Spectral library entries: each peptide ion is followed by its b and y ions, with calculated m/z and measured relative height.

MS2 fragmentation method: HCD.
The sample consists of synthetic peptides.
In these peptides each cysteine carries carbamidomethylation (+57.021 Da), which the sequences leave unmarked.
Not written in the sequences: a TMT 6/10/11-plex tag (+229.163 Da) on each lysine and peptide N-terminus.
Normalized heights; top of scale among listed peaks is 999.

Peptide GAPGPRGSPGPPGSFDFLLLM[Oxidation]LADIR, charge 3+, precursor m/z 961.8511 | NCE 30
175.119 10 y1
288.203 100 y2
358.229 20 b2
832.423 20 b16²⁺
962.499 999 b18²⁺

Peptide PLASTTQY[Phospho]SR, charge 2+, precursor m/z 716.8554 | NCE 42
175.119 999 y1
262.151 160 y2
327.223 50 b1
440.307 659 b2
505.181 100 y3
511.344 529 b3
598.376 330 b4
633.239 90 y4
734.287 80 y5
800.472 100 b6
835.335 120 y6
922.367 220 y7
928.530 110 b7
993.404 180 y8
1258.592 240 b9

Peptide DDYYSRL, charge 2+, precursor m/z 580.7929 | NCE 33
132.102 100 y1
288.203 40 y2
345.197 350 b1
375.235 50 y3
460.224 999 b2
515.246 649 b6²⁺
538.298 50 y4
623.287 440 b3
701.362 599 y5
786.351 440 b4
816.389 280 y6
873.383 200 b5

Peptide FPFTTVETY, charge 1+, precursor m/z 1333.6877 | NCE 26
377.239 579 b1
474.291 50 b2
621.360 230 b3
713.335 10 y6
722.407 350 b4
823.455 549 b5
922.524 799 b6
957.456 669 y8
1051.566 999 b7
1152.614 689 b8